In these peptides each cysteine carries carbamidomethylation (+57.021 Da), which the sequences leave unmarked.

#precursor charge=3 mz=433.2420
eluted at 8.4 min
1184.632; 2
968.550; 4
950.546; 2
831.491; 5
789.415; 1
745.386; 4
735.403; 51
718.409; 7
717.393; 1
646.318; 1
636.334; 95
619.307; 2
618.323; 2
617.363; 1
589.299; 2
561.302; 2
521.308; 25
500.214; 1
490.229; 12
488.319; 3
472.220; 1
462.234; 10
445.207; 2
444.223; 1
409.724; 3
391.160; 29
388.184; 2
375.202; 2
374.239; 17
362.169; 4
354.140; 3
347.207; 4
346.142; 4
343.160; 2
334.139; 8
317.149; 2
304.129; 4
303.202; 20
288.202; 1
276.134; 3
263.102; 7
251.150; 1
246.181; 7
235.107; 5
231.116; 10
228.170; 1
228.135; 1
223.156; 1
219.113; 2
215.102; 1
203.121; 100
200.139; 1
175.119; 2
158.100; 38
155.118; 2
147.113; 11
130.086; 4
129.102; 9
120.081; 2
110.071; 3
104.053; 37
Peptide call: LSEHLTESILR, 90%
Mods: none; Elemental formula: C56H96N16O19; Monoisotopic mass: 1296.7038 Da; Intensity explained: 5%; Cleavages seen: 8 of 10; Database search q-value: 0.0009; Order not fixed by the main ion series: S2-E3, S8-I9
Annotation:
1184.632; 2 [y10]
968.550; 4 [y8]
950.546; 2 [y8-H2O]
831.491; 5 [y7]
789.415; 1 [none]
745.386; 4 [none]
735.403; 51 [none]
718.409; 7 [y6]
717.393; 1 [none]
646.318; 1 [none]
636.334; 95 [none]
619.307; 2 [none]
618.323; 2 [none]
617.363; 1 [y5]
589.299; 2 [none]
561.302; 2 [none]
521.308; 25 [none]
500.214; 1 [none]
490.229; 12 [none]
488.319; 3 [y4]
472.220; 1 [none]
462.234; 10 [none]
445.207; 2 [none]
444.223; 1 [none]
409.724; 3 [none]
391.160; 29 [none]
388.184; 2 [none]
375.202; 2 [none]
374.239; 17 [none]
362.169; 4 [none]
354.140; 3 [none]
347.207; 4 [none]
346.142; 4 [none]
343.160; 2 [none]
334.139; 8 [none]
317.149; 2 [none]
304.129; 4 [none]
303.202; 20 [none]
288.202; 1 [y2]
276.134; 3 [none]
263.102; 7 [none]
251.150; 1 [none]
246.181; 7 [none]
235.107; 5 [none]
231.116; 10 [none]
228.170; 1 [none]
228.135; 1 [none]
223.156; 1 [none]
219.113; 2 [none]
215.102; 1 [none]
203.121; 100 [none]
200.139; 1 [none]
175.119; 2 [y1]
158.100; 38 [none]
155.118; 2 [none]
147.113; 11 [none]
130.086; 4 [none]
129.102; 9 [none]
120.081; 2 [none]
110.071; 3 [imm(H)]
104.053; 37 [none]

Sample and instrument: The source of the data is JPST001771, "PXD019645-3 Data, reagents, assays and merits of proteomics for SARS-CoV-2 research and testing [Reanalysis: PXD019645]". The sample: material: cells. Enzyme: trypsin. Instrument for these spectra: Orbitrap Fusion Lumos.